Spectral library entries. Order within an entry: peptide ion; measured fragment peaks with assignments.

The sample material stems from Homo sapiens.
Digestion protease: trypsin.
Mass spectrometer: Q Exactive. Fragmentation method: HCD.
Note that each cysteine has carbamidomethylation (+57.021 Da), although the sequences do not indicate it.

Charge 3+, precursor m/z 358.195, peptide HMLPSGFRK
#1 m/z=364.1797, I=10000 [b3-H2O+]
#2 m/z=269.1065, I=5176 [b2+]
#3 m/z=382.1902, I=4045 [b3+]
#4 m/z=110.0716, I=3254 [immonium H]
#5 m/z=379.2089, I=2495
#6 m/z=507.3032, I=2068 [y4+]
#7 m/z=193.1088, I=1713
#8 m/z=594.3361, I=1669 [y5+]
#9 m/z=466.2396, I=1605
#10 m/z=120.0809, I=1422 [immonium F]
#11 m/z=129.1023, I=1175 [y1-H2O+]
#12 m/z=175.1188, I=1026
#13 m/z=217.1371, I=884
#14 m/z=448.2293, I=698 [internal SGFR]
#15 m/z=576.3235, I=658 [y5-H2O+]
#16 m/z=322.1866, I=593
#17 m/z=260.6386, I=571
#18 m/z=450.2834, I=545 [y3+]
#19 m/z=346.1971, I=457 [y6++]
#20 m/z=366.1789, I=437
#21 m/z=361.1960, I=430 [internal GFR]
#22 m/z=147.1129, I=418 [y1+]
#23 m/z=563.2939, I=415
#24 m/z=691.3907, I=413 [y6+]
#25 m/z=286.1867, I=410 [y2-NH3+]
#26 m/z=172.1156, I=405
#27 m/z=158.0921, I=397
#28 m/z=115.0867, I=390
#29 m/z=185.1648, I=384
#30 m/z=130.0862, I=379 [y1-NH3+]
#31 m/z=604.3235, I=374
#32 m/z=183.1494, I=359
#33 m/z=157.0972, I=351
#34 m/z=403.2314, I=338
#35 m/z=241.1114, I=331 [a2+]
#36 m/z=177.1026, I=316
#37 m/z=336.1836, I=220
#38 m/z=254.1557, I=216 [y4++]
#39 m/z=577.3195, I=215
#40 m/z=250.6441, I=213
How sure: 99%